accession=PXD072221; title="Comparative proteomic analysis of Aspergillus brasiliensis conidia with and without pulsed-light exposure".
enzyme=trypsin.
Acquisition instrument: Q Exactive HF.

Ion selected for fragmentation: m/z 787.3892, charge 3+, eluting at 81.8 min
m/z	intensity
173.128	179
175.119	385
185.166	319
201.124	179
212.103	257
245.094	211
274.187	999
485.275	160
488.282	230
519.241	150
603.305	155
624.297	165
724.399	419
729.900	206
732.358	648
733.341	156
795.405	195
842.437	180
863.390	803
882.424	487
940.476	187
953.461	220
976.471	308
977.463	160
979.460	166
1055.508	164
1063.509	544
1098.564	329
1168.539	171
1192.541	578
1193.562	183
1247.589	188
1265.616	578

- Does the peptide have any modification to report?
  Yes. What should be reported: oxidation on M10.

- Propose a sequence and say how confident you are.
  VLSANPAAPM(ox)SIESLMEDVDVR
Confidence: 99%

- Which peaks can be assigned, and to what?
  173.128 -> internal LS-28, 175.119 -> y1, 185.166 -> a2, 201.124 -> internal LS, 212.103 -> internal NP, 245.094 -> internal PM(ox), 274.187 -> y2, 485.275 -> b5, 488.282 -> y4, 603.305 -> y5, 724.399 -> b8, 732.358 -> y6, 863.390 -> y7, 976.471 -> y8, 1055.508 -> b11, 1063.509 -> y9, 1192.541 -> y10